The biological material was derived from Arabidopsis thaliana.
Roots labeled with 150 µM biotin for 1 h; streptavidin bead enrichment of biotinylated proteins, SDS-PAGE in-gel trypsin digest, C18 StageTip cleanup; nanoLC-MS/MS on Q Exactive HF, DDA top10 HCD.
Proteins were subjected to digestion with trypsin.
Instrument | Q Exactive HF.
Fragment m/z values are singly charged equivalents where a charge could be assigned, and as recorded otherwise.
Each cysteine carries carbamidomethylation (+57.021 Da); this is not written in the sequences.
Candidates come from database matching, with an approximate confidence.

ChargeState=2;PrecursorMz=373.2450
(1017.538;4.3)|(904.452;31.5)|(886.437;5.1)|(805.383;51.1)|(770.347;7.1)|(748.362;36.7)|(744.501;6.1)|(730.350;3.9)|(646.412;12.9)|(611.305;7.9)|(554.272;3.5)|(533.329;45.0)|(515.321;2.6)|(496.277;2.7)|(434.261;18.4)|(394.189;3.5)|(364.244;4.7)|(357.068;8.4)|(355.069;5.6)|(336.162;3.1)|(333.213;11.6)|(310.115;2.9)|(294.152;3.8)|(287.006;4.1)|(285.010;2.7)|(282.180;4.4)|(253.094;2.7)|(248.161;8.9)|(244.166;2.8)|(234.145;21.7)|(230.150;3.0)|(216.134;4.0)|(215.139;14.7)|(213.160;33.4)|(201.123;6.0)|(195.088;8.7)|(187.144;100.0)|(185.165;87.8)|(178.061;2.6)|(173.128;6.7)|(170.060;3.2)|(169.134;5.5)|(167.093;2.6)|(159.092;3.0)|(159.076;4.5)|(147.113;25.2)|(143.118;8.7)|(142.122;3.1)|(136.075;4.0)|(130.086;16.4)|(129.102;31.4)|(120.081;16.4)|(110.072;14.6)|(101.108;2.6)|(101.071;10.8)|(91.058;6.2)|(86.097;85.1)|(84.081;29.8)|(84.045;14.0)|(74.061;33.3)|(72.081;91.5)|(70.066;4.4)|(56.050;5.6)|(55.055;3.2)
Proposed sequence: VLVTVSK [confident]
Elemental formula: C34H64N8O10
Share of listed intensity explained: 55%
Bonds covered: 6 of 6
Peak identities:
(1017.538;4.3) [unknown]|(904.452;31.5) [unknown]|(886.437;5.1) [unknown]|(805.383;51.1) [unknown]|(770.347;7.1) [unknown]|(748.362;36.7) [unknown]|(744.501;6.1) [unknown]|(730.350;3.9) [unknown]|(646.412;12.9) [y6]|(611.305;7.9) [unknown]|(554.272;3.5) [unknown]|(533.329;45.0) [y5]|(515.321;2.6) [y5-H2O]|(496.277;2.7) [unknown]|(434.261;18.4) [y4]|(394.189;3.5) [unknown]|(364.244;4.7) [unknown]|(357.068;8.4) [unknown]|(355.069;5.6) [unknown]|(336.162;3.1) [unknown]|(333.213;11.6) [y3]|(310.115;2.9) [unknown]|(294.152;3.8) [unknown]|(287.006;4.1) [unknown]|(285.010;2.7) [unknown]|(282.180;4.4) [unknown]|(253.094;2.7) [unknown]|(248.161;8.9) [unknown]|(244.166;2.8) [unknown]|(234.145;21.7) [y2]|(230.150;3.0) [unknown]|(216.134;4.0) [y2-H2O]|(215.139;14.7) [unknown]|(213.160;33.4) [b2]|(201.123;6.0) [internal VT]|(195.088;8.7) [unknown]|(187.144;100.0) [unknown]|(185.165;87.8) [a2]|(178.061;2.6) [unknown]|(173.128;6.7) [internal VT-CO]|(170.060;3.2) [unknown]|(169.134;5.5) [unknown]|(167.093;2.6) [unknown]|(159.092;3.0) [unknown]|(159.076;4.5) [unknown]|(147.113;25.2) [y1]|(143.118;8.7) [unknown]|(142.122;3.1) [unknown]|(136.075;4.0) [unknown]|(130.086;16.4) [y1-NH3]|(129.102;31.4) [y1-H2O]|(120.081;16.4) [unknown]|(110.072;14.6) [unknown]|(101.108;2.6) [imm(K)]|(101.071;10.8) [unknown]|(91.058;6.2) [unknown]|(86.097;85.1) [imm(L/I)]|(84.081;29.8) [imm(K-NH3)]|(84.045;14.0) [unknown]|(74.061;33.3) [imm(T)]|(72.081;91.5) [imm(V)]|(70.066;4.4) [unknown]|(56.050;5.6) [unknown]|(55.055;3.2) [unknown]